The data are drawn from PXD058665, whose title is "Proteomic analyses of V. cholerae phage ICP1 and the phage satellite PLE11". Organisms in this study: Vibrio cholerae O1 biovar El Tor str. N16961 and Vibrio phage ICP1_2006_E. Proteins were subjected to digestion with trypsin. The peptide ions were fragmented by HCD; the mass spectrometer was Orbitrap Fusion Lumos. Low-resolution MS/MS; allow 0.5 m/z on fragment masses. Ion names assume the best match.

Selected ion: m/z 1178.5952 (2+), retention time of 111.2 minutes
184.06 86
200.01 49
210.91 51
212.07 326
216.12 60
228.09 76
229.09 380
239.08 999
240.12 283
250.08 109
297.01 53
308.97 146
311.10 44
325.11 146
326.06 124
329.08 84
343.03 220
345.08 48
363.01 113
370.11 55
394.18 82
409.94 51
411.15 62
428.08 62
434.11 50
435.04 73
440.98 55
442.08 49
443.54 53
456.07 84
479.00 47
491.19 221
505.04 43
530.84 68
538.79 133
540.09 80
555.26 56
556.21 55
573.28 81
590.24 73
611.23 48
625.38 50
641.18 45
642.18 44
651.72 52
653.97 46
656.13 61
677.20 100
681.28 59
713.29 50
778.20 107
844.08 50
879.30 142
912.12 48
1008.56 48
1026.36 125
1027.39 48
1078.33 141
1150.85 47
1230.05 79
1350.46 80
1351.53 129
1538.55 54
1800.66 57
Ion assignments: 210.91: b2-H2O, 212.07: b2-NH3, 229.09: b2, 250.08: y2, 325.11: b3-H2O, 343.03: b3, 345.08: y3-H2O, 363.01: y3, 428.08: a4, 434.11: y4, 456.07: b4, 491.19: y5, 540.09: b5-NH3, 573.28: y6-NH3, 590.24: y6, 677.20: y7, 778.20: y8, 879.30: y9, 1026.36: y10, 1027.39: y10 13C, 1350.46: y13, 1538.55: y15
Matches:
* NNNLTFNTSPNIFTTSVGALCK - near certain
Molecular formula: C102H162N28O34S
Monoisotopic mass: 2355.1529 Da
Bond coverage: 14 of 21
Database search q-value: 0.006
From protein: Putative baseplate component (ORF73, F1D195)
Position in protein: 203-224
Observed mass: 2355.176 Da
Residues whose order the peaks leave open: T5-N7, T8-S9, P10-I12, C21-K22